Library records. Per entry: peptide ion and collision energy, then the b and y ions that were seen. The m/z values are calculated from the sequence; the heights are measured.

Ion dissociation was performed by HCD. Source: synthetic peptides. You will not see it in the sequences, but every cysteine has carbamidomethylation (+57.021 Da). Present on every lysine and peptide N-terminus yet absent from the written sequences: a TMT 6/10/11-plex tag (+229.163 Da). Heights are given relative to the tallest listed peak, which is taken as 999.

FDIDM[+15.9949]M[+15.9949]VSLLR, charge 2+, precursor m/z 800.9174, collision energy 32
MZ=175.119|INT=459 y(1)
MZ=288.203|INT=54 y(2)
MZ=377.239|INT=243 b(1)
MZ=401.287|INT=54 y(3)
MZ=488.319|INT=81 y(4)
MZ=492.266|INT=756 b(2)
MZ=587.388|INT=81 y(5)
MZ=605.350|INT=162 b(3)
MZ=720.377|INT=999 b(4)
MZ=867.412|INT=81 b(5)
MZ=881.458|INT=162 y(7)
MZ=996.485|INT=81 y(8)
MZ=1014.447|INT=54 b(6)
MZ=1109.569|INT=81 y(9)
MZ=1113.516|INT=27 b(7)
MZ=1200.548|INT=27 b(8)
MZ=1224.596|INT=54 y(10)
MZ=1313.632|INT=54 b(9)
MZ=1426.716|INT=54 b(10)

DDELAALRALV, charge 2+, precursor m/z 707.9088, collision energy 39
MZ=118.086|INT=30 y(1)
MZ=231.170|INT=190 y(2)
MZ=302.207|INT=20 y(3)
MZ=345.197|INT=529 b(1)
MZ=458.309|INT=140 y(4)
MZ=460.224|INT=999 b(2)
MZ=535.814|INT=20 y(10)^2+
MZ=557.309|INT=719 b(8)^2+
MZ=571.393|INT=80 y(5)
MZ=589.267|INT=679 b(3)
MZ=592.827|INT=150 b(9)^2+
MZ=642.430|INT=120 y(6)
MZ=649.369|INT=140 b(10)^2+
MZ=702.351|INT=639 b(4)
MZ=713.467|INT=180 y(7)
MZ=773.388|INT=849 b(5)
MZ=826.551|INT=220 y(8)
MZ=844.425|INT=839 b(6)
MZ=955.594|INT=360 y(9)
MZ=957.509|INT=150 b(7)
MZ=1070.620|INT=260 y(10)

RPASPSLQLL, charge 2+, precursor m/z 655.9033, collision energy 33
MZ=132.102|INT=30 y(1)
MZ=245.186|INT=80 y(2)
MZ=373.245|INT=10 y(3)
MZ=386.271|INT=40 b(1)
MZ=413.243|INT=40 b(6)^2+
MZ=469.785|INT=90 b(7)^2+
MZ=533.814|INT=999 b(8)^2+
MZ=590.356|INT=470 b(9)^2+
MZ=641.393|INT=40 b(4)
MZ=670.413|INT=20 y(6)
MZ=825.478|INT=30 b(6)
MZ=938.562|INT=80 b(7)
MZ=1066.621|INT=130 b(8)

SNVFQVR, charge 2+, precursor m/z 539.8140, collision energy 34
MZ=175.119|INT=999 y(1)
MZ=274.187|INT=60 y(2)
MZ=317.202|INT=110 b(1)
MZ=402.246|INT=40 y(3)
MZ=431.245|INT=160 b(2)
MZ=530.314|INT=709 b(3)
MZ=549.314|INT=110 y(4)
MZ=648.383|INT=40 y(5)
MZ=677.382|INT=350 b(4)
MZ=762.426|INT=90 y(6)
MZ=805.441|INT=450 b(5)
MZ=904.509|INT=150 b(6)